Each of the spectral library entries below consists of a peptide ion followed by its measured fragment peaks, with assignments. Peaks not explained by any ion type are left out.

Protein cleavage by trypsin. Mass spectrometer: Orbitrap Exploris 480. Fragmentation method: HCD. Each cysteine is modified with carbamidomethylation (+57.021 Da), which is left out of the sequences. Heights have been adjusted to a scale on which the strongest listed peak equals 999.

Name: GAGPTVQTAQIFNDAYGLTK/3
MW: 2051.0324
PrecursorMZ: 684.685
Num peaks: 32
101.071 402 a2
120.081 999 immonium F
129.066 110 b2
129.102 142 y1-H2O
136.076 378 immonium Y
147.113 172 y1
171.112 82 internal-GL
187.144 75 internal-LT-CO
197.128 84 internal-LT-H2O
201.123 76 y4-NH3 2+
215.139 79 internal-LT
248.160 133 y2
262.119 75 internal-FN
301.153 72 internal-QTA
418.267 180 y4
465.244 155 b6-H2O
483.257 153 b6
581.328 223 y5
611.312 70 b7
652.365 218 y6
712.363 88 b8
765.392 105 b9-H2O
767.392 321 y7
783.397 174 b9
864.407 91 y8-NH3
881.435 719 y8
893.441 164 b10-H2O
911.458 367 b10
1011.477 106 y9-NH3
1024.542 174 b11
1028.504 546 y9
1141.586 145 y10
Certainty: 99%